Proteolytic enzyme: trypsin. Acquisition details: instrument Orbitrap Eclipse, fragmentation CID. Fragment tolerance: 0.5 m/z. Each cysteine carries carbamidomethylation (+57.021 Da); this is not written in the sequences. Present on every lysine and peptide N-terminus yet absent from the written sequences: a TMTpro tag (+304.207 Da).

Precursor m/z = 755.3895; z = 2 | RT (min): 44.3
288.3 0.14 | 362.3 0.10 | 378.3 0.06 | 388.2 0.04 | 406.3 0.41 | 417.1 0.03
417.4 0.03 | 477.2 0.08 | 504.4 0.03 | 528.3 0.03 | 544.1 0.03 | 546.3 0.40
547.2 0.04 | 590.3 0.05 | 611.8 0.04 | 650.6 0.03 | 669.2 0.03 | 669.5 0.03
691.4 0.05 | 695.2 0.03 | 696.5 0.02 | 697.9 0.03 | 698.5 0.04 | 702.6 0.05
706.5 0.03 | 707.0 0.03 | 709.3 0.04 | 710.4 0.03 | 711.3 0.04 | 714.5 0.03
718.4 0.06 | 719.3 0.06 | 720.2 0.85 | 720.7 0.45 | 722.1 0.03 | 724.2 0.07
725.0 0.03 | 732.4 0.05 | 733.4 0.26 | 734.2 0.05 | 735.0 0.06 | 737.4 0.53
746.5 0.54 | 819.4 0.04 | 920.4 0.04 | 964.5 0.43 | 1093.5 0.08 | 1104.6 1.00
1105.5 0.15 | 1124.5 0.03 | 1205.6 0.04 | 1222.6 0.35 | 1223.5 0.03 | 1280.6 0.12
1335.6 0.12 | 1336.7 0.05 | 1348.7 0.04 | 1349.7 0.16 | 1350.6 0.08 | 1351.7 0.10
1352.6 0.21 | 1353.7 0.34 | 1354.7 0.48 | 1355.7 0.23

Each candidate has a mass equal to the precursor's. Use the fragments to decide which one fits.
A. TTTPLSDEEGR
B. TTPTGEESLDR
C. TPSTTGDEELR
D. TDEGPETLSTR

C
Matched fragment ions of the b and y series: 3 for A, 3 for B, 15 for C and 6 for D.

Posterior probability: 0.99
Matched peaks:
| m/z | ion |
|---|---|
| 288.3 | y2 |
| 378.3 | a1 |
| 406.3 | b1 |
| 417.4 | y3 |
| 504.4 | y9^2 |
| 528.3 | y4-H2O |
| 546.3 | y4 |
| 547.2 | y4 M+1 |
| 590.3 | b3 |
| 691.4 | b4 |
| 718.4 | y6 |
| 746.5 | p-H2O^2 |
| 819.4 | y7 |
| 920.4 | y8 |
| 964.5 | b7 |
| 1093.5 | b8 |
| 1104.6 | y10 |
| 1105.5 | y10 M+1 |
| 1222.6 | b9 |
| 1223.5 | b9 M+1 |
| 1335.6 | b10 |
| 1336.7 | b10 M+1 |